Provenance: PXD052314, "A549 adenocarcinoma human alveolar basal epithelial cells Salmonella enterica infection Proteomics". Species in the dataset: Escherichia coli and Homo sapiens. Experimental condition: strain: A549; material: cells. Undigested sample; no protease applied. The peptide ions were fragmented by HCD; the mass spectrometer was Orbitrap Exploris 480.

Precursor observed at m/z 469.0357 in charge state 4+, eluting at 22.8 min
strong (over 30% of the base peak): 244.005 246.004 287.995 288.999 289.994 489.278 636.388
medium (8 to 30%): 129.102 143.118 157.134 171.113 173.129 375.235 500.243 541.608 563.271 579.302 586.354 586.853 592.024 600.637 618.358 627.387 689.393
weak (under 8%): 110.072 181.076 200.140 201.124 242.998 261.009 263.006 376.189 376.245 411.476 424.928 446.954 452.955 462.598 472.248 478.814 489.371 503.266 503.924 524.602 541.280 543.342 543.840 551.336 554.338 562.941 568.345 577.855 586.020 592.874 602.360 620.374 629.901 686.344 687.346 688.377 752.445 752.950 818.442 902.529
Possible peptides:
1. VAAKKTKKSLESINSRL (confident)
PTMs: none
Calculated mass: 1872.1156 Da
Source protein: Large ribosomal subunit protein eL30 (RPL30, P62888)
Protein positions: 2-18
Species: Homo sapiens
Stretches of unproven order: A3-K4, K5-L10, S15-L17
Assignments:
m/z 375.235: y3
m/z 489.278: y4
m/z 602.360: y5
m/z 689.393: y6
m/z 818.442: y7
m/z 752.445: y13²⁺
m/z 568.345: y15³⁺
m/z 592.024: y16³⁺
m/z 171.113: b2
m/z 592.874: b11²⁺
m/z 636.388: b12²⁺
m/z 472.248: y4-NH3
m/z 627.387: b12-H2O²⁺
m/z 143.118: a2
m/z 752.950: y13²⁺ iso1